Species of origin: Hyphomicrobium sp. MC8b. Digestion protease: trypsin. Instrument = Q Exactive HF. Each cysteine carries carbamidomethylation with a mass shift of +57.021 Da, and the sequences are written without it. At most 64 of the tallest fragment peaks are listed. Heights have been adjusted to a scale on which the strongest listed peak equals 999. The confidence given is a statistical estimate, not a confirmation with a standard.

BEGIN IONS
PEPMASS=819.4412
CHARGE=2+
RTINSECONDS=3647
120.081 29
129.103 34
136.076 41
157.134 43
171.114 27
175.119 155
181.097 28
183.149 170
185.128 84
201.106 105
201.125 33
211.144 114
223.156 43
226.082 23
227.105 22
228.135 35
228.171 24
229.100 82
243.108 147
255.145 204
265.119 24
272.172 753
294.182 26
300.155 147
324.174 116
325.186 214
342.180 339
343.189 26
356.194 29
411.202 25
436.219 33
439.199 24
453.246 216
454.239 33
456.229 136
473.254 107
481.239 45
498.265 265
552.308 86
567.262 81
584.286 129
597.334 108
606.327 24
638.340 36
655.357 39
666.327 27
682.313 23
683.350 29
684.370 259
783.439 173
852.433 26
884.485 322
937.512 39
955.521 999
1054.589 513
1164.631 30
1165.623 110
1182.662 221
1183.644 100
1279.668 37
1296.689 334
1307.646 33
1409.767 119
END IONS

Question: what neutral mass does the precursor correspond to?
The value is 1636.868 Da, the product of (m/z − 1.00728) and 2.

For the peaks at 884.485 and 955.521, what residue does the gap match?
The spacing of 71.036 matches alanine (A), whose residue mass is 71.037.

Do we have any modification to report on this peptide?
No, nothing to report.

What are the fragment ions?
175.119 [y1], 272.172 [y2], 498.265 [y4], 597.334 [y5], 684.370 [y6], 783.439 [y7], 884.485 [y8], 955.521 [y9], 1054.589 [y10], 1182.662 [y11], 1296.689 [y12], 1409.767 [y13], 229.100 [b2], 342.180 [b3], 456.229 [b4], 584.286 [b5], 683.350 [b6], 255.145 [y2-NH3], 481.239 [y4-NH3], 937.512 [y9-H2O], 1164.631 [y11-H2O], 1165.623 [y11-NH3], 1279.668 [y12-NH3], 324.174 [b3-H2O], 439.199 [b4-NH3], 567.262 [b5-NH3], 666.327 [b6-NH3], 201.106 [a2], 655.357 [a6], 171.114 [int(VA)], 183.149 [int(PL-CO)], 201.125 [int(TV)], 211.144 [int(PL)], 227.105 [int(PE)], 228.135 [int(LN)], 243.108 [int(NQ)], 325.186 [int(PLN)], 356.194 [int(LNQ)], 453.246 [int(PLNQ)]

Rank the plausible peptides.
MPLNQVATVSVPEPR (confidence 0.99)

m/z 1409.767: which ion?
m/z 1409.767 corresponds to y13, i.e. the last 13 residues (LNQVATVSVPEPR), charge 1+.

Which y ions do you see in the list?
y1, y2, y4, y5, y6, y7, y8, y9, y10, y11, y12 and y13.

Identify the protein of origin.
Ribosome-recycling factor (frr, A0A1I7NFZ5, Hyphomicrobium facile), residues 51 to 65; number of other genes with the same peptide: 1.